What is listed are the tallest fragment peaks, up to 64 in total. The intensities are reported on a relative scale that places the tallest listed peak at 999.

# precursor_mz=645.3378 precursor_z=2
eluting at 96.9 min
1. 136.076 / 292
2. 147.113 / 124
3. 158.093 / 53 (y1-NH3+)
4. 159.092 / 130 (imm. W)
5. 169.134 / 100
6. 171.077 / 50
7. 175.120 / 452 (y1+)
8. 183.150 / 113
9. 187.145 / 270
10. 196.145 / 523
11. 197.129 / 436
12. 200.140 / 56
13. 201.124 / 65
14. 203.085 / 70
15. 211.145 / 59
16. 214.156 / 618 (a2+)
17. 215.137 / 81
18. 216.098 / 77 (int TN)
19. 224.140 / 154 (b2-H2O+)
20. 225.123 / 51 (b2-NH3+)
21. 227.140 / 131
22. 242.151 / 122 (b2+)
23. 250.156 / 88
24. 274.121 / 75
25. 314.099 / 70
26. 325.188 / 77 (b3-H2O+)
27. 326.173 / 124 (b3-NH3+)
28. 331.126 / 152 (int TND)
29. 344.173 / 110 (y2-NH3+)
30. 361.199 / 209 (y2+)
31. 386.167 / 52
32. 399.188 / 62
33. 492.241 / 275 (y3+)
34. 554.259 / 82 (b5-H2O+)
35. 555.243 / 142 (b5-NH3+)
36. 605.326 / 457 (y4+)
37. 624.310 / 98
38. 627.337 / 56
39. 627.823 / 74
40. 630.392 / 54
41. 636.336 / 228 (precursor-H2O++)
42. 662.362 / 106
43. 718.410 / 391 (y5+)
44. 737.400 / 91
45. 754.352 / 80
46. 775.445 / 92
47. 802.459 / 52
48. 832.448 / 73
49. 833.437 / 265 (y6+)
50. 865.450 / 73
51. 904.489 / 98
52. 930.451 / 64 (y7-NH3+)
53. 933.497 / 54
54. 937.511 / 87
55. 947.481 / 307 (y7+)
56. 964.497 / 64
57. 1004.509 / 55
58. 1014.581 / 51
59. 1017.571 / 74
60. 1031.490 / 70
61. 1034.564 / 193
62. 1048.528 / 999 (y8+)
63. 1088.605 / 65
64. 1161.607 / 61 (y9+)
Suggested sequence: QITNDILMWR (high, 99%)
Calculated mass: 1288.6598 Da | Precursor mass error: +1.0 ppm | Backbone bonds with an ion: 9 of 9 | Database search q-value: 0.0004 | Precursor neutral mass: 1288.661 Da | Residues whose order the peaks leave open: none
Further peaks fit a co-eluting peptide: AMALELGPYGIR, 2+, precursor 645.85. Ions: b2+ (203.085); b3+ (274.121); y6+ (662.362); y7+ (775.445); y8+ (904.489); y9+ (1017.571)

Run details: Sample species: Bombyx mori. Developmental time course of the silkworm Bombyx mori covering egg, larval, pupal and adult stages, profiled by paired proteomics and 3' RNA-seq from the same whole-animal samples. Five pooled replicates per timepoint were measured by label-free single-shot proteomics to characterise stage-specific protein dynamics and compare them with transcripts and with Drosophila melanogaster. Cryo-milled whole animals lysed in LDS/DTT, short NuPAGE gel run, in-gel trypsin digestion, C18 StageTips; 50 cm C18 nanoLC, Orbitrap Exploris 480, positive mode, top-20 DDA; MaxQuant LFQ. The sample: material: whole animal; time: pupa, day 3 post-pupation; stage: pupa. The digestion used trypsin. Fragmentation by HCD; spectra measured on Orbitrap Exploris 480.